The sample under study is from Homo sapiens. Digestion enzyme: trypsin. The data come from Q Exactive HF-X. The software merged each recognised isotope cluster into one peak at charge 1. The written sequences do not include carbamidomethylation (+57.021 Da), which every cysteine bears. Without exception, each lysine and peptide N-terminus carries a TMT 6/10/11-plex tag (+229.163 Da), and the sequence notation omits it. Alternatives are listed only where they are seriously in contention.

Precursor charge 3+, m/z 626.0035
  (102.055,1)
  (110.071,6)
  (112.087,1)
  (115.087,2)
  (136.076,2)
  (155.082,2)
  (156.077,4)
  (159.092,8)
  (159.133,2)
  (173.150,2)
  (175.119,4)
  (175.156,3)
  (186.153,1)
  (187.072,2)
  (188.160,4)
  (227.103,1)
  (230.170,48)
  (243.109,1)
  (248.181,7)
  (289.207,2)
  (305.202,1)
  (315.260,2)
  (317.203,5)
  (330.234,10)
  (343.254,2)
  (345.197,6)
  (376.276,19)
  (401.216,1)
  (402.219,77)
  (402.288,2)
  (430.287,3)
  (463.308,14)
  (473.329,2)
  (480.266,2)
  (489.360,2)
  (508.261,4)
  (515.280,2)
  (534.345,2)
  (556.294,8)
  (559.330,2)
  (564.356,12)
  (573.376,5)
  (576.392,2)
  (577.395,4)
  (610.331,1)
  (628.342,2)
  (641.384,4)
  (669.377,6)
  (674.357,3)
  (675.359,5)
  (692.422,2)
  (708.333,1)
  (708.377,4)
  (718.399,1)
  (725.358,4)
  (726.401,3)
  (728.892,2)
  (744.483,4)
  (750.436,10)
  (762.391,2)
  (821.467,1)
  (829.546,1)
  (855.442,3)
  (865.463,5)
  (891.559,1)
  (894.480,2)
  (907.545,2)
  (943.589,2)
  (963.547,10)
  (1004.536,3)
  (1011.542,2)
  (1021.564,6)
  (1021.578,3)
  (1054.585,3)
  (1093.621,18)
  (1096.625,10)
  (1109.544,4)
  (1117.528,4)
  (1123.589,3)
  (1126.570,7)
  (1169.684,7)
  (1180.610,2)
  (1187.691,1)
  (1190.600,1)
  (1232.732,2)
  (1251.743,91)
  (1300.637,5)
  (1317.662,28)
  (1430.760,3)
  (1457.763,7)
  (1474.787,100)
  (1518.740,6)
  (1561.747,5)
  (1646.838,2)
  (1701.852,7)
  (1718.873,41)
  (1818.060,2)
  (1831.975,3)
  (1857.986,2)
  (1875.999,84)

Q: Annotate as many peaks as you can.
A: 102.055 (imm(E)), 112.087 (imm(R-NH3)), 159.092 (imm(W)), 230.170 (whole tag), 376.276 (y1+), 402.219 (b2+), 463.308 (y2+), 556.294 (b4+), 564.356 (y3+), 610.331 (int. PGLGER), 641.384 (a5+), 669.377 (b5+), 726.401 (b6+), 728.892 (y11-H2O++), 750.436 (y4+), 855.442 (b7+), 865.463 (y5+), 1004.536 (y6-NH3+), 1011.542 (b8+), 1021.564 (y6+), 1109.544 (b9-NH3+), 1126.570 (b9+), 1190.600 (y8-NH3+), 1457.763 (y11-NH3+), 1474.787 (y11+), 1875.999 (p+)

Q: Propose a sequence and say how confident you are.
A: GDPGLGERDWTSK
Conf.: very strong, 99%

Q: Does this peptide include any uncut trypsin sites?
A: The sequence shows 1: after R8.

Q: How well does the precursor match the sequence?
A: The calculated value is m/z 626.0037, and the resulting error is -0.3 ppm.

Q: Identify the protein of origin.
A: 182 kDa tankyrase-1-binding protein (TNKS1BP1, Q9C0C2), residues 765 to 777.